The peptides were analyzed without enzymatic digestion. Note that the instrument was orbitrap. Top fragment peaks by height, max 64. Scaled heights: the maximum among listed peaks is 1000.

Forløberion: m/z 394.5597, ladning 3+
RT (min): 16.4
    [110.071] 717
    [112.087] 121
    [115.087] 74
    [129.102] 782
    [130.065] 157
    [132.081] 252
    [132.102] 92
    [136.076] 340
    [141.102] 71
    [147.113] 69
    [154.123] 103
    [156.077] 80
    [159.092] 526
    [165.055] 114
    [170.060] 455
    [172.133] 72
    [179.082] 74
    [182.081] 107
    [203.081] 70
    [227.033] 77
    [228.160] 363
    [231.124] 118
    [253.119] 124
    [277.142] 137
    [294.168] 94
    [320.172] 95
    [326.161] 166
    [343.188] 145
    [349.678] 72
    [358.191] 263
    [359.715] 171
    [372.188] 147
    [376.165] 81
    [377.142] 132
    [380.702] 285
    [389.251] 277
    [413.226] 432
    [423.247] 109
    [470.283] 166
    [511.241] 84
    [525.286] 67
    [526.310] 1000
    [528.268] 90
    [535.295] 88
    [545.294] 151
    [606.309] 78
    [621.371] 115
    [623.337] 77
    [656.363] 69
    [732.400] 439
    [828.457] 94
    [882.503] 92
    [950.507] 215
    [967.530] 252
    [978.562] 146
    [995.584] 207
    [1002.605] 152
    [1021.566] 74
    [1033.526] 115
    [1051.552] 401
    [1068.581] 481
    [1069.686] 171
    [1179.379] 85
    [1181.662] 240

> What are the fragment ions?
132.102 y1 +L
389.251 y3 +RT
526.310 y4 +H
995.584 y8
343.188 b2 +WR
528.268 b4 +QG
656.363 b5 +K
978.562 y8-NH3
326.161 b2-NH3
511.241 b4-NH3
320.172 b5-NH3^2
1181.662 precursor
470.283 RQGK internal
110.071 immonium H
112.087 immonium R-NH3
159.092 immonium W

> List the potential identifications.
WRQGKHRTL (confidence 99%)

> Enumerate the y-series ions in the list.
y1, y3, y4 and y8.